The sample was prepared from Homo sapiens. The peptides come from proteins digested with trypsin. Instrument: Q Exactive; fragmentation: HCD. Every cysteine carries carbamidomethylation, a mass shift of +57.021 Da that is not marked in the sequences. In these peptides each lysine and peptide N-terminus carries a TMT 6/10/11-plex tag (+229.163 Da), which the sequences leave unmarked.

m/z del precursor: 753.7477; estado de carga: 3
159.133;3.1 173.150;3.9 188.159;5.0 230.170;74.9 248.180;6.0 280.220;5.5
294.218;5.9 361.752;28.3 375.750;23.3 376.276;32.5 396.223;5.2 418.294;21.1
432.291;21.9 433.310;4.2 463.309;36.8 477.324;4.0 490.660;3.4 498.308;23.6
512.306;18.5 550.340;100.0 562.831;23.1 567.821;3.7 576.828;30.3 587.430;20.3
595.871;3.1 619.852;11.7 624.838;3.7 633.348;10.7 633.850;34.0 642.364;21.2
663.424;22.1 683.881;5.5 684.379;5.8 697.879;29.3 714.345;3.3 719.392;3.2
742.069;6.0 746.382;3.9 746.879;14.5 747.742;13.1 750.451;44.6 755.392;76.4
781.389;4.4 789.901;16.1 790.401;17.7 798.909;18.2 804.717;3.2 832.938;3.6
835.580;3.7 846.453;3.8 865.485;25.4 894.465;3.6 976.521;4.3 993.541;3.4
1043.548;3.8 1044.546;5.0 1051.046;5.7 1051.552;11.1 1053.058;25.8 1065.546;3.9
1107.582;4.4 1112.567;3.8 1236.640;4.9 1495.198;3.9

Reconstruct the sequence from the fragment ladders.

Taking the precursor at m/z 753.7477 with its charge of 3+, we get a neutral mass of 2258.221 Da.

Take water plus a proton (19.018) as the start and read the y series from the C-terminus:
y1 376.276: +357.258 = K(+229.16)
y2 463.309: +87.033 = S
y3 550.340: +87.031 = S
y4 663.424: +113.084 = L/I
y5 750.451: +87.027 = S
y6 865.485: +115.034 = D
y7 993.541: +128.056 = Q
y8 1107.582: +114.041 = N
Mass difference, last y ion to MH+: 1151.65 = a stretch that the mass alone does not identify

Partial sequence: [1151.65]NQDSLSSK. Leu and Ile weigh the same, so both are written L.

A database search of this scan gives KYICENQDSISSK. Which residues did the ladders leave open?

1151.65: (tmt)-K(tmt)YIC(cam)E, 1151.641 by calculation
Peptide mass: 2258.219 Da (calculated).

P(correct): 0.99
Fragment matches: cleaved tag (230.17), b1²⁺ (294.22), b2²⁺ (375.75), y1 (376.28), b3²⁺ (432.29), y2 (463.31), b4²⁺ (512.31), y3 (550.34), b5-H2O²⁺ (567.82), b5²⁺ (576.83), b1 (587.43), b6-H2O²⁺ (624.84), b6²⁺ (633.85), y4 (663.42), b7²⁺ (697.88), b8-H2O²⁺ (746.38), b8-NH3²⁺ (746.88), parent-H2O³⁺ (747.74), y5 (750.45), b8²⁺ (755.39), b9-H2O²⁺ (789.90), b9-NH3²⁺ (790.40), b9²⁺ (798.91), a3 (835.58), b10-H2O²⁺ (846.45), y6 (865.49), y7-NH3 (976.52), y7 (993.54), y8 (1107.58)